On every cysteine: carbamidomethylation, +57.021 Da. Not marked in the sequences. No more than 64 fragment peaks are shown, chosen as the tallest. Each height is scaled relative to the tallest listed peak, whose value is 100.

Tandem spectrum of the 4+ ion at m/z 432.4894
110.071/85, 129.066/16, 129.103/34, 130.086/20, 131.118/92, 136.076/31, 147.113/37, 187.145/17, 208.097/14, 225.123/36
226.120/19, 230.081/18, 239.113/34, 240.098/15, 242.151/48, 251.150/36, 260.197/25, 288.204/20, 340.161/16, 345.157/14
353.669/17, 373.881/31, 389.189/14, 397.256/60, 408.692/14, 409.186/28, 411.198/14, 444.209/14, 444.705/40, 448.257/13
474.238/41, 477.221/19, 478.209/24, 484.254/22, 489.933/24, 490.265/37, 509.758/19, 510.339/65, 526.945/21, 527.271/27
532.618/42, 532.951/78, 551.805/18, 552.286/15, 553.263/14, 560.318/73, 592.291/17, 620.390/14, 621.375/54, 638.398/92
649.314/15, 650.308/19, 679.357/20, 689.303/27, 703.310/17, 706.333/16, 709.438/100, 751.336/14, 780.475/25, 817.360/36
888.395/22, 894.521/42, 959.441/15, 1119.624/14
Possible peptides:
1. LQQTHPQNAAQIHLK - 99%
Mods: none
Theoretical neutral mass: 1725.9275 Da
Precursor error: +0.6 ppm
Backbone bonds with an ion: 10 of 14
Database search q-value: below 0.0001
Observed mass: 1725.928 Da
Stretches of unproven order: L1-Q2, Q3-H5, P6-Q7
Fragment annotation: y(1) 147.11, y(2) 260.20, y(3) 397.26, y(4) 510.34, y(5) 638.40, y(6) 709.44, y(7) 780.48, y(8) 894.52, y(10) 1119.62, y(10)^2 560.32, y(10)^3 373.88, b(2) 242.15, b(8)^2 474.24, b(9)^2 509.76, y(1)-H2O 129.10, y(1)-NH3 130.09, y(5)-NH3 621.38, y(10)-NH3^2 551.81, b(2)-NH3 225.12, PQ internal 226.12, TH internal 239.11, IH internal 251.15, PQN internal 340.16, PQNA internal 411.20, HPQN internal 477.22, Imm-H 110.07

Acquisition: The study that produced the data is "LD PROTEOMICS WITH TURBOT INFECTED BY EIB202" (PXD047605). The sample was sourced from Scophthalmus maximus. Conditions of this sample: material: liver lipid droplets; time: 48 hours post-injection; treatment: PBS injection (control). Protease for the digest: trypsin. The instrument was Q Exactive HF, and the fragmentation method was HCD.